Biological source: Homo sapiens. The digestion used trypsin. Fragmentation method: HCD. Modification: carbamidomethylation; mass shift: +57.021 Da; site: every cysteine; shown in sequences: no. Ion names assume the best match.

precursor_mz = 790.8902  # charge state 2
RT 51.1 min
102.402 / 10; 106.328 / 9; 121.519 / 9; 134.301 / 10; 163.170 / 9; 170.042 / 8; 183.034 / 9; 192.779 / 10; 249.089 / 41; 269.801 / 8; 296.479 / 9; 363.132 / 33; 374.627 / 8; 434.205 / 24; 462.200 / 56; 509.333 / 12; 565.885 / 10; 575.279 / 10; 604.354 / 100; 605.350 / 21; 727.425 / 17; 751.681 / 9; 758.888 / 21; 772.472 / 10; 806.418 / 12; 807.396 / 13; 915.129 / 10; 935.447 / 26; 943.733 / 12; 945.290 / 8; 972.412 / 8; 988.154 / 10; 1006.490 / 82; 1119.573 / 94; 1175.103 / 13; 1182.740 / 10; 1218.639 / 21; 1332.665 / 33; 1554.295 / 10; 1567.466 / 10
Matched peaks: b(2) at 249.089; b(3) at 363.132; a(4) at 434.205; b(4) at 462.200; b(5) at 575.279; y(5) at 604.354; precursor-64^2 at 758.888; y(7) at 806.418; y(8) at 935.447; y(9) at 1006.490; y(10) at 1119.573; y(11) at 1218.639; y(12) at 1332.665
Sequences that fit:
1. TM(ox)NVLAESDPGFKR: 99%
Modified residues: oxidation on M2
Molecular formula: C67H109N19O23S
Backbone bonds with an ion: 7 of 13
Protein match: Protein NOXP20 (FAM114A1, Q8IWE2)
Species: Homo sapiens
Precursor neutral mass: 1579.766 Da
Residues whose order the peaks leave open: T1-M2, S8-D9, P10-R14